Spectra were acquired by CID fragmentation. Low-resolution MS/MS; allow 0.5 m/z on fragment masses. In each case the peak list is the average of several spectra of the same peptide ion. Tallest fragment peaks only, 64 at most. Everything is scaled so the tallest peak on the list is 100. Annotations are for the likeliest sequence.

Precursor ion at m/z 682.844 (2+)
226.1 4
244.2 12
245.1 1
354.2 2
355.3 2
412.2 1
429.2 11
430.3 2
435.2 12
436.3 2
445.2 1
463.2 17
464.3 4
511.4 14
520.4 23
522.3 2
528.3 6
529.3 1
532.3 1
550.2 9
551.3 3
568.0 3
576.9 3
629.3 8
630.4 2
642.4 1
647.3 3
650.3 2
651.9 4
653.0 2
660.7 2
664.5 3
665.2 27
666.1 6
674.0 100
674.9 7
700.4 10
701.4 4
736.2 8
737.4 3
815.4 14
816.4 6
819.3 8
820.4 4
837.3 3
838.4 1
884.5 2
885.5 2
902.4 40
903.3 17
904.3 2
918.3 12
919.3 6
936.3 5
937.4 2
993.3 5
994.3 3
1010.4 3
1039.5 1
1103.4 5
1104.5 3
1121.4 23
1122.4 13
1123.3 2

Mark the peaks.
244.2 -> y2 +PK | 429.2 -> y4 +GQ | 528.3 -> y5 +V | 629.3 -> y6 +T | 700.4 -> y7 +A | 815.4 -> y8 +D | 902.4 -> y9 +S | 520.4 -> y10^2+ +H | 576.9 -> y11^2+ +L | 463.2 -> b4 | 550.2 -> b5 +S | 665.2 -> b6 +D | 736.2 -> b7 +A | 837.3 -> b8 +T | 936.3 -> b9 +V | 993.3 -> b10 +G | 1121.4 -> b11 +Q | 226.1 -> y2-H2O | 511.4 -> y10-H2O^2+ | 445.2 -> b4-H2O | 647.3 -> b6-H2O | 819.3 -> b8-H2O | 918.3 -> b9-H2O | 1103.4 -> b11-H2O | 435.2 -> a4 | 522.3 -> a5 | 674.0 -> precursor-H2O^2+ | 430.3 -> y4 13C | 464.3 -> b4 13C | 529.3 -> y5 13C | 551.3 -> b5 13C | 630.4 -> y6 13C | 666.1 -> b6 13C | 701.4 -> y7 13C | 816.4 -> y8 13C | 838.4 -> b8 13C | 903.3 -> y9 13C | 937.4 -> b9 13C | 994.3 -> b10 13C | 1122.4 -> b11 13C

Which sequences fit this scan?
Q(pyro)TLHSDATVGQPK - almost certain

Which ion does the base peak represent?
The signal at m/z 674.0 corresponds to precursor-H2O^2+, namely the whole peptide after loss of water.

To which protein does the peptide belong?
Molybdopterin-synthase adenylyltransferase (moeB, P12282), residues 74 to 86.

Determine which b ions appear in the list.
b4, b5, b6, b7, b8, b9, b10 and b11.